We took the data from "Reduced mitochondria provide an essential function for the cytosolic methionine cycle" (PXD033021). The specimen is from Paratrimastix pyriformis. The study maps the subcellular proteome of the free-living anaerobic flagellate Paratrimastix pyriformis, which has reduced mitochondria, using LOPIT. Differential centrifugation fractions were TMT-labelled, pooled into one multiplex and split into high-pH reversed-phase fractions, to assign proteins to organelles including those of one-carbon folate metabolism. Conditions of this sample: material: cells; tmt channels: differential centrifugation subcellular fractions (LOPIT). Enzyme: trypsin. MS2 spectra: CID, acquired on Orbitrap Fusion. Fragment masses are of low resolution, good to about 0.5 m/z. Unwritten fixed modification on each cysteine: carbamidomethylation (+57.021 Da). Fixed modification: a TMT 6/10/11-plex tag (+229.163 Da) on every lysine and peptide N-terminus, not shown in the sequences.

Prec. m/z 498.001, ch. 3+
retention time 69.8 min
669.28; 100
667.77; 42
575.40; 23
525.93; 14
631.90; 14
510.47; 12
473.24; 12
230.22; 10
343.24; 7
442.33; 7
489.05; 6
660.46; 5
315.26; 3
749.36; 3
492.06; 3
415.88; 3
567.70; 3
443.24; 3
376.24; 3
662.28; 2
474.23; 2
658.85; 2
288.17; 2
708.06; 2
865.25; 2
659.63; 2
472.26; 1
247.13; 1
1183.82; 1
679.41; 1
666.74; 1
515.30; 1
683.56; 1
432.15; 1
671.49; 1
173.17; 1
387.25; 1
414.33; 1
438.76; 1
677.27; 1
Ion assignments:
- y1, 376.24
- y2, 473.24
- y3++, 415.88
- y5++, 525.93
- y6++, 575.40
- b1, 343.24
- b2, 442.33
- b4, 662.28
- b5++, 510.47
- a1, 315.26
- parent-H2O+++, 492.06
- b2 isotope, 443.24
- y2 isotope, 474.23
Likeliest peptide: LVGYKPK
Confidence: 0.99
Mods: only the fixed ones
Calculated monoisotopic mass: 1490.9793 Da